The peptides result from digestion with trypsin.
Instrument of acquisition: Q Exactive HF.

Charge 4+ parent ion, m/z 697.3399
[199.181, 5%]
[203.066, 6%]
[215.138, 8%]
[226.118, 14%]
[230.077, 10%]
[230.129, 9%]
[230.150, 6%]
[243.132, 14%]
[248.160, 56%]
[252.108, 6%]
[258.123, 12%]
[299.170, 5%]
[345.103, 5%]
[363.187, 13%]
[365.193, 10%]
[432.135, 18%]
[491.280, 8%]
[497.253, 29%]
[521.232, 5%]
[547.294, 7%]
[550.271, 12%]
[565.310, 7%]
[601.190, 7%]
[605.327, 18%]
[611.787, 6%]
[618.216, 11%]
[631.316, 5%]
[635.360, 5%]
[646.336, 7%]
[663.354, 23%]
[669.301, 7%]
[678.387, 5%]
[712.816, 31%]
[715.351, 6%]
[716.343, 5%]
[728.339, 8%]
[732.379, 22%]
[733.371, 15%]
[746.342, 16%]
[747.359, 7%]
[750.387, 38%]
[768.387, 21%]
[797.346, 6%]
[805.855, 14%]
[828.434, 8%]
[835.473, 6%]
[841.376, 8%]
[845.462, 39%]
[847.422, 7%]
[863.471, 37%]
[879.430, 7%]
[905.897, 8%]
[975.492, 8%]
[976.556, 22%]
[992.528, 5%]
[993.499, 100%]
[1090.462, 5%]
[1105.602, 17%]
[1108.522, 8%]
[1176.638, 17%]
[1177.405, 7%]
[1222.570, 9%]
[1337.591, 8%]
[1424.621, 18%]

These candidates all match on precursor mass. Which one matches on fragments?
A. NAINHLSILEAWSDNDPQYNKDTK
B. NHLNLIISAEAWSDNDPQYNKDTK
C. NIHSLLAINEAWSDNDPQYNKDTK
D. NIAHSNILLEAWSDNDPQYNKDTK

The answer is A, NAINHLSILEAWSDNDPQYNKDTK. Matches (b and y ions) = 25 for A, 22 for B, 23 for C and 23 for D.

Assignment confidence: 0.99
Peak identities: 248.16 = y2, 363.19 = y3, 491.28 = y4, 605.33 = y5, 768.39 = y6, 993.50 = y8, 497.25 = y8^2, 1108.52 = y9, 1222.57 = y10, 611.79 = y10^2, 1337.59 = y11, 669.30 = y11^2, 1424.62 = y12, 712.82 = y12^2, 805.86 = y13^2, 841.38 = y14^2, 905.90 = y15^2, 299.17 = b3, 550.27 = b5, 663.35 = b6, 750.39 = b7, 863.47 = b8, 976.56 = b9, 1105.60 = b10, 1176.64 = b11, 230.15 = y2-H2O, 975.49 = y8-H2O, 797.35 = y13-NH3^2, 646.34 = b6-NH3, 732.38 = b7-H2O, 845.46 = b8-H2O, 635.36 = a6, 835.47 = a8, 203.07 = int SD, 215.14 = int LE-CO, 226.12 = int PQ, 230.08 = int DN, 230.13 = int AW-CO, 243.13 = int LE, 252.11 = int NH, 258.12 = int AW, 345.10 = int DND, 365.19 = int INH, 432.14 = int SDND, 521.23 = int YNKD, 631.32 = int PQYNK, 746.34 = int PQYNKD